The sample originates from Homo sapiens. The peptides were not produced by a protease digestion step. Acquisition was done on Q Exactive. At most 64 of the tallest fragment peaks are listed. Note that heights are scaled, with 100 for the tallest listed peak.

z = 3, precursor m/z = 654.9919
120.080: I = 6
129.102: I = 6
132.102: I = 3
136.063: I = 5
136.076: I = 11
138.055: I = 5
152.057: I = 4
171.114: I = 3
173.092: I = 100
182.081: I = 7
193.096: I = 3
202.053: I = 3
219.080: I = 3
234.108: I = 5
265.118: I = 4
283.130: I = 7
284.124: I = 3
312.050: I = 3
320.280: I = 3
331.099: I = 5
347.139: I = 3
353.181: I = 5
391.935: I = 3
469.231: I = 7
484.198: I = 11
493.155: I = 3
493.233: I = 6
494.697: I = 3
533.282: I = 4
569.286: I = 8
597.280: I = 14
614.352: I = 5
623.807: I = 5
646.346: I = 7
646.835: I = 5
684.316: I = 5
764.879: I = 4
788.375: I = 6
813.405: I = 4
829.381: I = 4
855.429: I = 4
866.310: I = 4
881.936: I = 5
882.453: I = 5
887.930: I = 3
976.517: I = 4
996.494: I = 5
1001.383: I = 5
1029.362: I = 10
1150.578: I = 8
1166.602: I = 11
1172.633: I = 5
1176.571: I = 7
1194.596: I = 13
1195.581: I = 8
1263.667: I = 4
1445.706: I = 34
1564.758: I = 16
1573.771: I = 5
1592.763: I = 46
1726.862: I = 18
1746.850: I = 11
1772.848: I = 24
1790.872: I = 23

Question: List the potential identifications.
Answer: AM(+15.99)QHISYLNSRQFPTPG
Confidence in the match: 99%

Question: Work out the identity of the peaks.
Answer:
imm. F	120.080
imm. Y	136.076
y2	173.092
b2	219.080
b3	347.139
y4-18	353.181
b4	484.198
b5-64	533.282
a5	569.286
b5	597.280
b6	684.316
b13-17(2+)	788.375
b12	1445.706
b13	1592.763
y15-18	1726.862
b15-18	1772.848
b15	1790.872

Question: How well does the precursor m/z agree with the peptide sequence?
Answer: Referenced to the computed m/z of 654.9879, the error is +6.2 ppm.